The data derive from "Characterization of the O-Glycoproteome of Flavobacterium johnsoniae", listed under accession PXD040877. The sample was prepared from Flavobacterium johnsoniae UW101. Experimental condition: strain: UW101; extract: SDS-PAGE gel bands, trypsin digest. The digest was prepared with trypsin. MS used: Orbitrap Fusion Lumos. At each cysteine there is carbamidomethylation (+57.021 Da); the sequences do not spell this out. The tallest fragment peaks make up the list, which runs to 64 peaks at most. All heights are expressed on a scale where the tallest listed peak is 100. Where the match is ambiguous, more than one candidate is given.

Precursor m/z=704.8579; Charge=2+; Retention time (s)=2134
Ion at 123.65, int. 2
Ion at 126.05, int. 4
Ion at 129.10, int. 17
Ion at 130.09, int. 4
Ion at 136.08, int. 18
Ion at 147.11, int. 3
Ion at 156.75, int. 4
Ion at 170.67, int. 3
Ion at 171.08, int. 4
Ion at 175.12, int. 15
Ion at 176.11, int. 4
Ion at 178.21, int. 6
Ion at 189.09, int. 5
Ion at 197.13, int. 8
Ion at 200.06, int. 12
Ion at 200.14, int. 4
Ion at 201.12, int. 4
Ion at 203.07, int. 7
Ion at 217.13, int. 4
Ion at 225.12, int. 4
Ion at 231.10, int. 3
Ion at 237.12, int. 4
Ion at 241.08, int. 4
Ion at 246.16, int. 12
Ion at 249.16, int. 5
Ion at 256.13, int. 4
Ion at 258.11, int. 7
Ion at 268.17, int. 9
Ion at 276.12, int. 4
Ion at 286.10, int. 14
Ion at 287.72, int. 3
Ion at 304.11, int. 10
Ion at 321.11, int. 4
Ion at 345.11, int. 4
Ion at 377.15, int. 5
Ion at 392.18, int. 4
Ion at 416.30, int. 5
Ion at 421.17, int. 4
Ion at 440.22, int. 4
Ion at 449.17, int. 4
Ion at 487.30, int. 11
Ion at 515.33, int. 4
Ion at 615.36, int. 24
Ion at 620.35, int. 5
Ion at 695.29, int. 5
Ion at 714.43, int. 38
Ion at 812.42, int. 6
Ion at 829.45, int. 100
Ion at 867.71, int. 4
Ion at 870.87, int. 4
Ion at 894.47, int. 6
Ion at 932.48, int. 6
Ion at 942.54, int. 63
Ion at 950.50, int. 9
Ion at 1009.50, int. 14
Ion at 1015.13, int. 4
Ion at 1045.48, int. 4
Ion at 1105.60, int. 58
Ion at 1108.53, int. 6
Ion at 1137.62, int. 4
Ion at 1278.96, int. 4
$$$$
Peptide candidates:
  SN[Deamidated]TYLDVQQIAR (firm, 98%)
Molecular formula: C60H97N17O22
Monoisotopic mass: 1407.6994 Da
Matched intensity: 63%
Bonds covered: 9 of 11
Source protein: S-adenosylmethionine synthase (metK, A5FJU1)
Protein's organism: Flavobacterium johnsoniae
Residues whose order the peaks leave open: S1-N2, Q9-I10
Interpreted peaks: y1 175.12, y2 246.16, y4 487.30, y5 615.36, y6 714.43, y7 829.45, y8 942.54, y9 1105.60, b2 203.07, b3 304.11, b6 695.29, y7-NH3 812.42, b3-H2O 286.10, b4-H2O 449.17, a3 276.12, int(YLD) 392.18, Imm-Y 136.08